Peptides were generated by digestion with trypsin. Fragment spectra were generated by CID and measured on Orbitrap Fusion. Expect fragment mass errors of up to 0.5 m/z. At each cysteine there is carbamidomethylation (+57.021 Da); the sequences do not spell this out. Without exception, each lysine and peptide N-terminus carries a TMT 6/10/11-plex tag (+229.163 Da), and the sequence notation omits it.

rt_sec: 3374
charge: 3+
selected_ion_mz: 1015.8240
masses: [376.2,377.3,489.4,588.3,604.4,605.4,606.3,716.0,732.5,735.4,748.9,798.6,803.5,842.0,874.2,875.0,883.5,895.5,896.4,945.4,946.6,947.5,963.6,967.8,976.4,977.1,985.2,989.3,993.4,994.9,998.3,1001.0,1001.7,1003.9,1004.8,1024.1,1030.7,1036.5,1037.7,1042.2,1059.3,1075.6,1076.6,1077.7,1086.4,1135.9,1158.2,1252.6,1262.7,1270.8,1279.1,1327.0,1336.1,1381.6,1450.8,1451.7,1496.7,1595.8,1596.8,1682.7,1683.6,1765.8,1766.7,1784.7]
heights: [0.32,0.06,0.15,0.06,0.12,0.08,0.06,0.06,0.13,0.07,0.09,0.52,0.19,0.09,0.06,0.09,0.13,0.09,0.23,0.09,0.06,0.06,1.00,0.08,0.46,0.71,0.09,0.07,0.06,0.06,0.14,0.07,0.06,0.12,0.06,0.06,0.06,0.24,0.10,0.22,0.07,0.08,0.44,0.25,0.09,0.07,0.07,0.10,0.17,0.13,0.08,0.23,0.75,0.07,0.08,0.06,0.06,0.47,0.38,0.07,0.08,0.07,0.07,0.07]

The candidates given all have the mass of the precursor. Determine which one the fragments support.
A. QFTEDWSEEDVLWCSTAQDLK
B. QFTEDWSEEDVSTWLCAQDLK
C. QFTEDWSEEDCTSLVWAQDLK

QFTEDWSEEDVSTWLCAQDLK, candidate B. Series b and y, matched ions: 14 for A, 18 for B and 13 for C.

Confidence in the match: 99%
Peaks accounted for: {"y1": 376.2, "y2": 489.4, "y3": 604.4, "y4": 732.5, "y5": 803.5, "y6": 963.6, "y7": 1076.6, "y8": 1262.7, "y10": 1450.8, "b4": 735.4, "b6": 1036.5, "b8": 1252.6, "b9": 1381.6, "b10": 1496.7, "b10^2+": 748.9, "b11": 1595.8, "b11^2+": 798.6, "b12": 1682.7, "b12^2+": 842.0, "b15^2+": 1042.2, "b19^2+": 1279.1, "b20^2+": 1336.1, "b13-H2O": 1765.8, "b13-H2O^2+": 883.5, "b14-H2O^2+": 976.4, "y1 M+1": 377.3, "b6 M+1": 1037.7, "y7 M+1": 1077.7, "y10 M+1": 1451.7, "b11 M+1": 1596.8, "b12 M+1": 1683.6, "b13-H2O M+1": 1766.7}